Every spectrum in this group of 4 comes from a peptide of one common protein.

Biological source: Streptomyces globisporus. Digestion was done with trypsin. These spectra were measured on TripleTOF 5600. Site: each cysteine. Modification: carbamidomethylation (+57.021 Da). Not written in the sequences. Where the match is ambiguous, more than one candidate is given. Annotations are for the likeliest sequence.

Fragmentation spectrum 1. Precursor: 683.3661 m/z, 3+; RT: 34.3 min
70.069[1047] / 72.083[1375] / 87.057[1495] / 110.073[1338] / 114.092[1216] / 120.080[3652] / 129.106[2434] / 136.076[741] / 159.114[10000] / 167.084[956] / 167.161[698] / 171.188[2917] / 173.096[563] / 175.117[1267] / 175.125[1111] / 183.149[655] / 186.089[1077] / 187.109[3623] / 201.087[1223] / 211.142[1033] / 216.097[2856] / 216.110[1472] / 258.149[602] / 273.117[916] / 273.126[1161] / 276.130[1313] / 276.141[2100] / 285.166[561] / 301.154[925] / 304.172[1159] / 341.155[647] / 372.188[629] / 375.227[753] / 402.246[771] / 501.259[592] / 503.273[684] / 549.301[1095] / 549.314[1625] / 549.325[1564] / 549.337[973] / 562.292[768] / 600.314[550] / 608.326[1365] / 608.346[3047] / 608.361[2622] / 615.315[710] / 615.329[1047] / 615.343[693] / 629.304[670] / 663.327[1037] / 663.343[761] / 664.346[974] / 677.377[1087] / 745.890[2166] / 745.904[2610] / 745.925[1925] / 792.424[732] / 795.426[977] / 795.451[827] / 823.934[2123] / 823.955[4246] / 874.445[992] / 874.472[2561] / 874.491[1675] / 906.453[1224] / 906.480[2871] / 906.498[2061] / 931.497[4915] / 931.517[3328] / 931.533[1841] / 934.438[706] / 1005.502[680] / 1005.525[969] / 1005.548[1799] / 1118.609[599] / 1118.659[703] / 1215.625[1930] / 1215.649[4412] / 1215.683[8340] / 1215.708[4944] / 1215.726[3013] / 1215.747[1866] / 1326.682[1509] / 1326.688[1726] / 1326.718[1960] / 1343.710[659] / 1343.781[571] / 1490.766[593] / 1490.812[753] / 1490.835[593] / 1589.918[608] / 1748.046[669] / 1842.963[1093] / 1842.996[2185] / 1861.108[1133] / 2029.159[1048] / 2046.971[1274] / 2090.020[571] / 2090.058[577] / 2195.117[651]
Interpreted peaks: V immonium (72.083), F immonium (120.080), a2 (159.114), y1 (175.117), b2 (187.109), internal-NTG (273.117), b3 (301.154), internal-VNTG (372.188), y4 (402.246), y9^2 (503.273), y5 (549.314), y11^2 (608.346), y6 (664.346), parent-18^3 (677.377), y13^2 (745.904), y7 (792.424), y14^2 (795.451), b15^2 (823.934), y15^2 (823.955), y16^2 (874.472), y8 (906.480), y17^2 (931.497), y9 (1005.548), y11 (1215.683), y12-17 (1326.718), y13 (1490.812)
Likeliest peptide: SVNTGVFQPLVNKDFGVAR
Confidence: secure
Alternatives: none

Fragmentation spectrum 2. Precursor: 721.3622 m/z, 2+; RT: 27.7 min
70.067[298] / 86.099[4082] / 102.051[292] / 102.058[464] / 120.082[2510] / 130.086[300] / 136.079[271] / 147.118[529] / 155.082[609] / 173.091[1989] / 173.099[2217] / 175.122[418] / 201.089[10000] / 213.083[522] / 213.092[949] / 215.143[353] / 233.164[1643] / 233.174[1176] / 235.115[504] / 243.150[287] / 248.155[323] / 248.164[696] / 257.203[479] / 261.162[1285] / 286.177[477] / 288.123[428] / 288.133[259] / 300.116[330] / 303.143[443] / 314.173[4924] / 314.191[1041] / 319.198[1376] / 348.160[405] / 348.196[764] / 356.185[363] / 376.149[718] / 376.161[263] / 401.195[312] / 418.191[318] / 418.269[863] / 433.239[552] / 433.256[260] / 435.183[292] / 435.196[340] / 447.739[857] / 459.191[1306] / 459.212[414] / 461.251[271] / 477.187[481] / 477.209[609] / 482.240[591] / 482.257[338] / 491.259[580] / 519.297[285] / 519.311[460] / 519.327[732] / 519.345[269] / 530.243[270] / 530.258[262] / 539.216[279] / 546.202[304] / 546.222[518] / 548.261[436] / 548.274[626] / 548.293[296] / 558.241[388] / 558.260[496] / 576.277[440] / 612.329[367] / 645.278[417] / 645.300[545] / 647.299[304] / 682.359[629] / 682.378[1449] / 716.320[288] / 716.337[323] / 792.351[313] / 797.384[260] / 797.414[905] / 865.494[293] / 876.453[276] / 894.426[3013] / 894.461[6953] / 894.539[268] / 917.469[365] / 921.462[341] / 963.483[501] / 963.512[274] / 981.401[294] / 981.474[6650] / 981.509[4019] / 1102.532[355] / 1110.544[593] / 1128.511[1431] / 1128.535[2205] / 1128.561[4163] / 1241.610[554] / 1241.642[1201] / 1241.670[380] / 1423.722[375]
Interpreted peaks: P immonium (70.067), L/I immonium (86.099), F immonium (120.082), y1-17 (130.086), a2 (173.091), b2 (201.089), internal-LF-28 (233.164), y2 (248.164), internal-LF (261.162), a3 (286.177), b3 (314.173), y3 (319.198), internal-LFS (348.196), internal-PDY (376.149), y4 (418.269), y8^2 (447.739), y9-18^2 (482.240), y5 (519.311), b5-18 (530.258), b5 (548.274), y11-18^2 (612.329), y6 (682.378), y7 (797.414), y8-18 (876.453), y8 (894.461), y9-18 (963.483), y9 (981.474), y10-18 (1110.544), y10 (1128.561), y11 (1241.642)
Likeliest peptide: AELFSPDYTVATK
Confidence: secure
Alternatives: none

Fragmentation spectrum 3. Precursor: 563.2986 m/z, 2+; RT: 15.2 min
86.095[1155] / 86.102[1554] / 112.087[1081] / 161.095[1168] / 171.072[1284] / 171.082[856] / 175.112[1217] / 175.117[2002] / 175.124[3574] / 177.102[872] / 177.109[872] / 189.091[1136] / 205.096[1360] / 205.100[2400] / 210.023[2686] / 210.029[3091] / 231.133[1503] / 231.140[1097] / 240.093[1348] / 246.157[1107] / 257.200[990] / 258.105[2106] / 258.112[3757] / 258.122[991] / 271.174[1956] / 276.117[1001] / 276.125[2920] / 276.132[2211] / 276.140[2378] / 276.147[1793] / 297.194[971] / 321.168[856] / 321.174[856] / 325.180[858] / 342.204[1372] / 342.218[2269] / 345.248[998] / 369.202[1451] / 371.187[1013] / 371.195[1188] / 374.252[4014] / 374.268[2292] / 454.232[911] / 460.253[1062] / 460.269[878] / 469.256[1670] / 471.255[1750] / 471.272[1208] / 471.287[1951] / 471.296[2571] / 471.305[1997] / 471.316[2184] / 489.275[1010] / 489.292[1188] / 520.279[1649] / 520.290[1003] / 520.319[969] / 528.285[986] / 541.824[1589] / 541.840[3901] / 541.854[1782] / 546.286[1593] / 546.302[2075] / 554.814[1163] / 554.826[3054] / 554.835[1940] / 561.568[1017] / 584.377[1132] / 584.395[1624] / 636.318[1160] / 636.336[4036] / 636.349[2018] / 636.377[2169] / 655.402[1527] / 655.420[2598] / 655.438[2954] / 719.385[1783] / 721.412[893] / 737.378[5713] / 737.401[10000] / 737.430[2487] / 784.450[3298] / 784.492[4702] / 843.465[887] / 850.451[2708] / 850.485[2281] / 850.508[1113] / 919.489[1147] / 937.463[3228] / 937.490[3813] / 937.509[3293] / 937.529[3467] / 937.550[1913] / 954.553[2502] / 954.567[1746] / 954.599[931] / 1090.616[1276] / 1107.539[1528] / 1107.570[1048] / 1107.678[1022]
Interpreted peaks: L/I immonium (86.095), R-17 immonium (112.087), a2 (161.095), b3-18 (258.105), b3 (276.117), y6^2 (369.202), b4-18 (371.195), y3 (374.252), y8-18^2 (460.253), y8^2 (469.256), y4-18 (471.272), y4 (489.275), y5 (636.349), y6-18 (719.385), y6 (737.401), y7 (850.485), y8-18 (919.489), y8 (937.509)
Likeliest peptide: STSLTFDARK
Confidence: secure
Alternatives: none

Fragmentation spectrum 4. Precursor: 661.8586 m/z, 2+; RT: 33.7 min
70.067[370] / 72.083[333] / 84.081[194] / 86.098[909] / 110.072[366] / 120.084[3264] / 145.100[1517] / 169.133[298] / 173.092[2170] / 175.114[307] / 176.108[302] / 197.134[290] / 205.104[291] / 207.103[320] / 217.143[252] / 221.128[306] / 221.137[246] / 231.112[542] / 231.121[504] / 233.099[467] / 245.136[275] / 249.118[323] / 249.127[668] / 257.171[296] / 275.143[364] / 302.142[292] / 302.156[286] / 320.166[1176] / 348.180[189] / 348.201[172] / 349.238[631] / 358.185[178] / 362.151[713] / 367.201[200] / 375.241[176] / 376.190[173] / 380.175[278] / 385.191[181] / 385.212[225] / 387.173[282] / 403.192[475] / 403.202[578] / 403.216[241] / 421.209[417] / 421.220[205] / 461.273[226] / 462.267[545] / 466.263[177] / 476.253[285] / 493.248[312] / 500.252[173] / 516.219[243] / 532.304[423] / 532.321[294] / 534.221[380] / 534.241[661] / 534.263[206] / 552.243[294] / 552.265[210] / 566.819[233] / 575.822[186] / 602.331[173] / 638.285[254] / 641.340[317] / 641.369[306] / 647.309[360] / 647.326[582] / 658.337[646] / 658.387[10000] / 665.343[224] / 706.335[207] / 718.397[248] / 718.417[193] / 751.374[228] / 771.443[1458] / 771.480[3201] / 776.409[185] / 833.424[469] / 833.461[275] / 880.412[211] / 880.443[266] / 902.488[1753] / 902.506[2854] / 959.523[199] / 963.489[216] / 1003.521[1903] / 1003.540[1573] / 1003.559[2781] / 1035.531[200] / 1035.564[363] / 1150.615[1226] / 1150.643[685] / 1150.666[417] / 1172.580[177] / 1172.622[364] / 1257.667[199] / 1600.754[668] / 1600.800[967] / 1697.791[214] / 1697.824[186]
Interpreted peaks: P immonium (70.067), V immonium (72.083), L/I immonium (86.098), a2 (145.100), b2 (173.092), b3 (320.166), y3 (375.241), b4-18 (403.202), b4 (421.209), y4 (462.267), internal-FTML (493.248), b5-18 (534.241), b5 (552.243), y10-18^2 (566.819), y10^2 (575.822), y11-18^2 (602.331), y6-17 (641.369), b6-18 (647.326), y6 (658.387), b6 (665.343), y7 (771.480), y8 (902.506), y9 (1003.559), y10 (1150.615)
Likeliest peptide: TAFTMLPVSTVR
Confidence: secure
Alternatives: none

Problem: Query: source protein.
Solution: Peptidase S8 and S53, subtilisin, kexin, sedolisin (SGL43_05262, A0ABM9H3L1).

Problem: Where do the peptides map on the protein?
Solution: STSLTFDARK (706-715), AELFSPDYTVATK (730-742), SVNTGVFQPLVNKDFGVAR (906-924), TAFTMLPVSTVR (1014-1025).

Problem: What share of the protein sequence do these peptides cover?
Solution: The coverage comes to 54 of 1118 residues, or 5%.